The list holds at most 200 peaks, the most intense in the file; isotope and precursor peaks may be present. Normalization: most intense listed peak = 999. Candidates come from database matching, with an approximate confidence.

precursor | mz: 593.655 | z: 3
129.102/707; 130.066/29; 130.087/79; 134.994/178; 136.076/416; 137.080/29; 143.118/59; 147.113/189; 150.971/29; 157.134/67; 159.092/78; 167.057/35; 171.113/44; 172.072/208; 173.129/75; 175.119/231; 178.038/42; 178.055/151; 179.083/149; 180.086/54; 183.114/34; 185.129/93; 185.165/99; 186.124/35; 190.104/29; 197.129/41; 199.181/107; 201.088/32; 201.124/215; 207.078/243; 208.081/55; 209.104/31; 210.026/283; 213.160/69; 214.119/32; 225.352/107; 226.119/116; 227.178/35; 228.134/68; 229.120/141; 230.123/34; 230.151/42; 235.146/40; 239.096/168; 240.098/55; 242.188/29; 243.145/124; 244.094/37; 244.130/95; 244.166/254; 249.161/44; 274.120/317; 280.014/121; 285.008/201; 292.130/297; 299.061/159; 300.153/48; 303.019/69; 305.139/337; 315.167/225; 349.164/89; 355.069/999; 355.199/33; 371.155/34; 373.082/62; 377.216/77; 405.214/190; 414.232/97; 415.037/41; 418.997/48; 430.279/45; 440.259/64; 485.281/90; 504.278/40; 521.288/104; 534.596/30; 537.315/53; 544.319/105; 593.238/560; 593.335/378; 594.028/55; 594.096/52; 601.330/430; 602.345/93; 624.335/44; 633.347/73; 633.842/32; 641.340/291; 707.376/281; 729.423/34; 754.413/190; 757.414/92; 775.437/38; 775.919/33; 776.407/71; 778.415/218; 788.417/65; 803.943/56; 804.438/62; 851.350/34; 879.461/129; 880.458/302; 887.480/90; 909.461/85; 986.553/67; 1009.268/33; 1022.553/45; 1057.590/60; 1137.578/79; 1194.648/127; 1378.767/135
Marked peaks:
175.119: y1
430.279: y4
544.319: y5
707.376: y6
778.415: y7
909.461: y8
1022.553: y9
1137.578: y10
633.347: y11++
185.129: b2
300.153: b3
757.414: b7
624.335: y11-H2O++
157.134: a2
136.076: Y immonium
137.080: Y immonium isotope
Peptide: IADLTKDIMAYNAALR (prob. 99%)
Formula: C78H131N21O24S
Monoisotopic mass: 1777.9397 Da
Share of listed intensity explained: 14%
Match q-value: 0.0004
Protein match: Glycerol-3-phosphate O-acyltransferase 1 (SCT1, P32784)
Species: Saccharomyces cerevisiae
Stretches of unproven order: I1-A2, L4-T5, A13-L15

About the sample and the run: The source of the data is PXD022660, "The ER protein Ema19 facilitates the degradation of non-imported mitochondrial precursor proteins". Species in the dataset: Chlamydomonas reinhardtii and Saccharomyces cerevisiae. Sample conditions: material: cell lysate; medium: full medium with 2% glucose; extract: GFP-Trap co-immunoprecipitation, on-bead tryptic digest. Proteins were cut into peptides with trypsin. Instrument for these spectra: Q Exactive HF. Processing: isotope clusters collapsed and converted to charge 1; other peaks left as measured.